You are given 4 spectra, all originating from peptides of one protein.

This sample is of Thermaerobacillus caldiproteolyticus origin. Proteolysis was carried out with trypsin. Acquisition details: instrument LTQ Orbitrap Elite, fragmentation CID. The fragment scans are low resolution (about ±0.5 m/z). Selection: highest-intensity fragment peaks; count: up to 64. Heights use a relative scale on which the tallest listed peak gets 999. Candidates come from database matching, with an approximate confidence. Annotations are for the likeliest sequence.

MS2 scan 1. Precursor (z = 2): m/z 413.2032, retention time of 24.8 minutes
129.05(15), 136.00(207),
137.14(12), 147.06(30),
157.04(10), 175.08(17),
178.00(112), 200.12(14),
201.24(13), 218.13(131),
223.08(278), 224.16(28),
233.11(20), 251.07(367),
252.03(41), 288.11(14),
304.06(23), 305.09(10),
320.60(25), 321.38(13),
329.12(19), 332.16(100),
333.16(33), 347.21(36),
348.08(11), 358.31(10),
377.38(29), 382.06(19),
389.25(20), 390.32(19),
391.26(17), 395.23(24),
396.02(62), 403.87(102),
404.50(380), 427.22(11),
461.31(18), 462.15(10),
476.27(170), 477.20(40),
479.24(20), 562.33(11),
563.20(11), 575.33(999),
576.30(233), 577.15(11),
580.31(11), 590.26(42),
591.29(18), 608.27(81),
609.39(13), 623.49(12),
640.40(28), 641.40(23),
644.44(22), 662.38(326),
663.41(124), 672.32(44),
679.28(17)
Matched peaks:
y1+ +K: 147.06
y2+ +A: 218.13
y3+ +E: 347.21
y4+ +E: 476.27
y5+ +V: 575.33
y6+ +S: 662.38
b2+ +YS: 251.07
b4+ +VE: 479.24
b5+ +E: 608.27
y6-H2O+: 644.44
b3-H2O+: 332.16
b5-H2O+: 590.26
a2+: 223.08
precursor-H2O++: 404.50
y4+ iso1: 477.20
y5+ iso1: 576.30
b5-H2O+ iso1: 591.29
b5+ iso1: 609.39
y6+ iso1: 663.41
Peptide call: YSVEEAK, high

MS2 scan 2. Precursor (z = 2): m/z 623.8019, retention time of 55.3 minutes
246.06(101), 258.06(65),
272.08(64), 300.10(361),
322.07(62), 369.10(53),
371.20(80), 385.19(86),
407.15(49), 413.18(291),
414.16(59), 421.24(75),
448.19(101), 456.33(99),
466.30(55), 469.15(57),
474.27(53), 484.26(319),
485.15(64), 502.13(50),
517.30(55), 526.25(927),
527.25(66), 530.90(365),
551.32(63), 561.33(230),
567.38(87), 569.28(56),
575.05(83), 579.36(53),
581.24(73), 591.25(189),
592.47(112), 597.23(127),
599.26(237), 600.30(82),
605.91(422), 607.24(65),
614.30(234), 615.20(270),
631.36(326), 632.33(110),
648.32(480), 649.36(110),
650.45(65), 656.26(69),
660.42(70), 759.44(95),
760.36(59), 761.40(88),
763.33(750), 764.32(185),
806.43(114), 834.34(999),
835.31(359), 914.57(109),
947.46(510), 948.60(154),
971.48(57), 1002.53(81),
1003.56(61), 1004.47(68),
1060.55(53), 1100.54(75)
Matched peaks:
y3+ +MEK: 407.15
y5+ +PS: 591.25
y6+ +G: 648.32
y7+ +D: 763.33
y8+ +A: 834.34
y9+ +L: 947.46
y9++: 474.27
y10+ +I: 1060.55
y10++: 530.90
b3+ +GEI: 300.10
b4+ +L: 413.18
b5+ +A: 484.26
b6+ +D: 599.26
b7+ +G: 656.26
b10+ +PSM: 971.48
b11+ +E: 1100.54
y2-H2O+: 258.06
b5-H2O+: 466.30
b6-H2O+: 581.24
a3+: 272.08
a4+: 385.19
a5+: 456.33
b4+ iso1: 414.16
b5+ iso1: 485.15
b6+ iso1: 600.30
y6+ iso1: 649.36
y7+ iso1: 764.32
y8+ iso1: 835.31
y9+ iso1: 948.60
Peptide call: GEILADGPSMEK, high

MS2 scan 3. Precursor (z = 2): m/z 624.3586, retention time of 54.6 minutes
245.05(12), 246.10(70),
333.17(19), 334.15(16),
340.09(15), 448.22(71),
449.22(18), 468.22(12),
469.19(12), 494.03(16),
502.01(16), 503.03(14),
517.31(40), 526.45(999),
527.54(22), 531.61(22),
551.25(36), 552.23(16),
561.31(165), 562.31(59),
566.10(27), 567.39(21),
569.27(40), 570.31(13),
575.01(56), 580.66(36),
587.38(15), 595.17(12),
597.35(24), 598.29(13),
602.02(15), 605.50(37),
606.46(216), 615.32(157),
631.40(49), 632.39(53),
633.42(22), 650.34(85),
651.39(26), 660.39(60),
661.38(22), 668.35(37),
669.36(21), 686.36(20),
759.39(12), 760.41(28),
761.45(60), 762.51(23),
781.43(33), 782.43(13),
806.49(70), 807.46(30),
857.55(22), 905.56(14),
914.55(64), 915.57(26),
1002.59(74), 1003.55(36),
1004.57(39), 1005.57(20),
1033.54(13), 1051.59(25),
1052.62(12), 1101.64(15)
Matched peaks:
y2+ +VK: 246.10
y9+: 857.55
y10+ +G: 914.55
y11+ +H: 1051.59
y11++: 526.45
y12++ +P: 575.01
b5+: 448.22
b7+ +GG: 562.31
b11+: 1002.59
b12+ +V: 1101.64
precursor-H2O++: 615.32
b5+ iso1: 449.22
y10+ iso1: 915.57
b11+ iso1: 1003.55
y11+ iso1: 1052.62
Peptide call: VPHGGGGIVLDVK, fairly high; else VPHGGGGVILDVK, very low
The order of two neighbouring residues is in doubt.

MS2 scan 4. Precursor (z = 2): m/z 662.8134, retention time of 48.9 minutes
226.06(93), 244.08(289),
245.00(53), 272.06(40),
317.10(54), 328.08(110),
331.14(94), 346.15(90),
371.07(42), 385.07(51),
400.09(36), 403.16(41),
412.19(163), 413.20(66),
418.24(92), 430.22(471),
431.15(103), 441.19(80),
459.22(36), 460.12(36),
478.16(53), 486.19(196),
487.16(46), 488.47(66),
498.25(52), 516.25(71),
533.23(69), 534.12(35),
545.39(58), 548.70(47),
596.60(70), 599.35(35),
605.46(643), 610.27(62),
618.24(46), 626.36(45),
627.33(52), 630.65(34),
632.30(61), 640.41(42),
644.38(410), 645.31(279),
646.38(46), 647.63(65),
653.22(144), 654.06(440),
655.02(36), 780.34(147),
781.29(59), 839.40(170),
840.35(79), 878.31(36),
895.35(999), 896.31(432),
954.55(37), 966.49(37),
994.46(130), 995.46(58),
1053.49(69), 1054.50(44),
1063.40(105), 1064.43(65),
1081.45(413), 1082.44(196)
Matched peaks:
y3+ +SPK: 331.14
y4+ +V: 430.22
y5+ +D: 545.39
y7+ +YM: 839.40
y8+ +D: 954.55
y10++ +RV: 605.46
b2+ +DR: 272.06
b3+ +V: 371.07
b4+ +D: 486.19
b6+ +YM: 780.34
b7+ +D: 895.35
b8+ +V: 994.46
b9+ +S: 1081.45
y2-H2O+: 226.06
y4-H2O+: 412.19
b5-NH3+: 632.30
b7-NH3+: 878.31
b9-H2O+: 1063.40
y2+ or a2+: 244.08
precursor-H2O++: 654.06
y4+ iso1: 431.15
b4+ iso1: 487.16
b6+ iso1: 781.29
y7+ iso1: 840.35
b7+ iso1: 896.31
b8+ iso1: 995.46
b9+ iso1: 1082.44
Peptide call: DRVDYMDVSPK, high

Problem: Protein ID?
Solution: DNA-directed RNA polymerase subunit beta (rpoB, A0A7W0BZG7).

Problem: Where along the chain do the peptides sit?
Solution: YSVEEAK (76-82), DRVDYMDVSPK (606-616), GEILADGPSMEK (739-750), VPHGGGGIVLDVK (879-891).

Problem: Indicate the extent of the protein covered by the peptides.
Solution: 43 of the 1188 residues, or 4%.